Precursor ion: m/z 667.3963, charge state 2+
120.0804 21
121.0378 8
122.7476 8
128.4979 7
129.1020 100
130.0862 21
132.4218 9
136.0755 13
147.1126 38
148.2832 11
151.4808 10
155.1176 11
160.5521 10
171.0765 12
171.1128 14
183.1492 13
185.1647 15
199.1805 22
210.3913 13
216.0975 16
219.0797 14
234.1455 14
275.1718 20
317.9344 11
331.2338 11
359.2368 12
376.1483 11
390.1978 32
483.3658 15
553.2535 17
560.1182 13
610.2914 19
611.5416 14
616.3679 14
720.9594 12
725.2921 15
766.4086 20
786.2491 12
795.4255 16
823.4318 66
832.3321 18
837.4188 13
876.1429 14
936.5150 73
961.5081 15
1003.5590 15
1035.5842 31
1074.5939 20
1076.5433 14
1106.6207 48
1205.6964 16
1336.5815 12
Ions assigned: 147.1126 (y1), 331.2338 (y3), 766.4086 (y8), 823.4318 (y9), 936.5150 (y10), 1035.5842 (y11), 1106.6207 (y12), 1205.6964 (y13), 1003.5590 (b11), 1074.5939 (b12), 129.1020 (y1-H2O), 130.0862 (y1-NH3), 120.0804 (immonium F)
Sequences that fit:
- KVAVLGGSGSFAIK (high)
Molecular formula: C61H104N16O17; Calculated mass: 1332.7765 Da; Share of listed intensity explained: 47%; Cleavages seen: 9 of 13; Taxon: Flavobacterium johnsoniae; Residues the ladder does not order: G7-F11

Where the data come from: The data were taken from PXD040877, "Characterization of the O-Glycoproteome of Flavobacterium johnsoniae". Taxonomy: Flavobacterium johnsoniae UW101. Conditions of this sample: strain: UW101; extract: SDS-PAGE gel bands, trypsin digest. Proteolysis was carried out with trypsin. Mass spectrometer: Orbitrap Fusion Lumos.